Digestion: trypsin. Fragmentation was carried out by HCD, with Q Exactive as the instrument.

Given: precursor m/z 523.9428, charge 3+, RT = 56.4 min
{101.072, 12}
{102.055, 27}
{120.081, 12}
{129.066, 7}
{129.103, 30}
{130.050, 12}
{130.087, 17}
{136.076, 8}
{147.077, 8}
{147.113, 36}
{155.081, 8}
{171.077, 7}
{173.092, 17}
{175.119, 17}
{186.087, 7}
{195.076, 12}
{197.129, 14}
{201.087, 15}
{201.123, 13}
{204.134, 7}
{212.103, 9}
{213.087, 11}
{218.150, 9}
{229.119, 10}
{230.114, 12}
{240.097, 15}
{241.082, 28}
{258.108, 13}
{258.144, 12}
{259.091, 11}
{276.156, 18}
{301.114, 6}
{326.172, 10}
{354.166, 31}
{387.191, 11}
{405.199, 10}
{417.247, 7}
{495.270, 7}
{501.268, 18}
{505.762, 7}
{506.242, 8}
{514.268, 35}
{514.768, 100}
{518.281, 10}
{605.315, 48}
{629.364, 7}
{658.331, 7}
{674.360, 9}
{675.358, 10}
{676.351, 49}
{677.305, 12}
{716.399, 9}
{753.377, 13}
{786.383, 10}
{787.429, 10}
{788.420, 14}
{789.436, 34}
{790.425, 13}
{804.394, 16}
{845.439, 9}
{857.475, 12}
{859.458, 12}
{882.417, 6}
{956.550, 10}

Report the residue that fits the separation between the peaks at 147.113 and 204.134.
The interval measures 57.021 and matches glycine (G), residue mass 57.021.

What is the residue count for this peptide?
Number of residues: 15.

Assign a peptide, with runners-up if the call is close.
#1 IDGQAEVEVKPAEGK (confidence 99%)

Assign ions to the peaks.
- 147.11: y1+ +K
- 204.13: y2+ +G
- 501.27: y5+ +PAE
- 629.36: y6+ +K
- 857.48: y8+ +EV
- 956.55: y9+ +V
- 229.12: b2+ +ID
- 129.10: y1-H2O+
- 130.09: y1-NH3+
- 387.19: y4-NH3+
- 201.12: a2+
- 258.14: a3+
- 101.07: Imm-Q
- 102.06: Imm-E

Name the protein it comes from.
Pescadillo homolog (PES1, A0A8V0X2P8, Gallus gallus), residues 250 to 264.

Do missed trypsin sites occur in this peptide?
It has none.